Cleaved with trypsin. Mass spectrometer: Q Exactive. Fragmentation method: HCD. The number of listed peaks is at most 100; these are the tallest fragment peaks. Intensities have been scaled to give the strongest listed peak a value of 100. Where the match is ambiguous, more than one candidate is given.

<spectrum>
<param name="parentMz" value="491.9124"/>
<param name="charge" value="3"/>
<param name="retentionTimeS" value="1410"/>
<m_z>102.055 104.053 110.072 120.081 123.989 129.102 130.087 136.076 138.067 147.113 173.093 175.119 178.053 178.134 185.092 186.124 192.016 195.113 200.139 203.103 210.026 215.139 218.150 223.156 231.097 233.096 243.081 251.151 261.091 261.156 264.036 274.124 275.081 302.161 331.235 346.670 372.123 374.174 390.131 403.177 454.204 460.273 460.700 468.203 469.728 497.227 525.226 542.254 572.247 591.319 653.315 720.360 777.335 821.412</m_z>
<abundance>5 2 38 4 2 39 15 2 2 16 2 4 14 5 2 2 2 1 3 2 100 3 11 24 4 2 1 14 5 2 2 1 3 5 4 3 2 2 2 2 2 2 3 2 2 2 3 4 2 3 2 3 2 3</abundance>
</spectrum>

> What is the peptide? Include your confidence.
HIC(+57.02)GGKTEMEIAK, probability 99%

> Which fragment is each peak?
y(1) = 147.113; y(2) = 218.150; y(3) = 331.235; y(4) = 460.273; y(5) = 591.319; y(6) = 720.360; y(7) = 821.412; b(2) = 251.151; b(4) = 468.203; b(5) = 525.226; b(6) = 653.315; b(10)^2+ = 572.247; y(1)-18 = 129.102; y(1)-17 = 130.087; y(2)-18 = 200.139; a(2) = 223.156; a(5) = 497.227; int(C(+57.02)GG) = 275.081; int(EME-18) = 372.123; int(MEI) = 374.174; int(EME) = 390.131; int(C(+57.02)GGK) = 403.177; Imm-E = 102.055; Imm-M = 104.053; Imm-H = 110.072

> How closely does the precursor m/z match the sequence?
The error is +2.6 ppm relative to the theoretical m/z of 491.9111.

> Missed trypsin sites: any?
The number of missed sites is 1: after K6.

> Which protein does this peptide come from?
Leiomodin-1 (LMOD1, P29536), residues 427 to 439.

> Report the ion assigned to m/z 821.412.
The signal at m/z 821.412 corresponds to y(7), namely the last 7 residues (TEMEIAK), charge 1+.